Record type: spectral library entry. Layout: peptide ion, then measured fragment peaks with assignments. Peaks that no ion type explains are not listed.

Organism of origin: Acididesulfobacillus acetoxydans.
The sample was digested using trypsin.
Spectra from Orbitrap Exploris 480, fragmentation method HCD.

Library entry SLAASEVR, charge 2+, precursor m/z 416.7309
158.094	7 (y1-17)
173.130	74 (a2)
175.120	100 (y1)
201.125	36 (b2)
272.163	8 (b3)
274.188	9 (y2)
490.266	13 (y4)
561.303	25 (y5)
632.340	96 (y6)
Est. probability: 0.99